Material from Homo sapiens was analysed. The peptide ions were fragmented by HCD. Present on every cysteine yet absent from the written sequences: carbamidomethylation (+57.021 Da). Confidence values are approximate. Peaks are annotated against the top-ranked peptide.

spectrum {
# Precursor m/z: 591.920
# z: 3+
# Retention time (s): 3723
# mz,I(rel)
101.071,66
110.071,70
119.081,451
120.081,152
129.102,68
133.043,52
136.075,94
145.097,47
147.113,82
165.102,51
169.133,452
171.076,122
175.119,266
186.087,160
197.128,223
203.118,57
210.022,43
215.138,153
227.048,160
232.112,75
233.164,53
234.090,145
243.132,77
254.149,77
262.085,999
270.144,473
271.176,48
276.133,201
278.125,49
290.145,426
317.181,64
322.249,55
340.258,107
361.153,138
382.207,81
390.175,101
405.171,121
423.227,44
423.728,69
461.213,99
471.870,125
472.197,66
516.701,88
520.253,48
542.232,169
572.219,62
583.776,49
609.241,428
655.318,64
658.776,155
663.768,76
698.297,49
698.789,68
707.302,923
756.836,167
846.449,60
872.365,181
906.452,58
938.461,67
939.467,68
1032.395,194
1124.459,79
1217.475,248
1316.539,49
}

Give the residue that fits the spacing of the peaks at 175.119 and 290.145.
The gap is 115.026, which matches aspartate (D), residue mass 115.027.

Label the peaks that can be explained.
175.12 [y1]; 290.15 [y2]; 405.17 [y3]; 542.23 [y4]; 655.32 [y5]; 872.37 [y7]; 1032.40 [y8]; 516.70 [y8++]; 1217.48 [y10]; 609.24 [y10++]; 1316.54 [y11]; 658.78 [y11++]; 707.30 [y12++]; 471.87 [y12+++]; 756.84 [y13++]; 262.09 [b2]; 361.15 [b3]; 572.22 [y9-NH3++]; 698.30 [y12-H2O++]; 698.79 [y12-NH3++]; 234.09 [a2]; 169.13 [VP-CO internal]; 186.09 [GQ internal]; 197.13 [VP internal]; 254.15 [PVG internal]; 382.21 [PVGQ internal]; 101.07 [immonium Q]; 110.07 [immonium H]; 133.04 [immonium C(cam)]

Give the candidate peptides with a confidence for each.
#1 TCVPVGQCGCLHDDR (very high, 99%)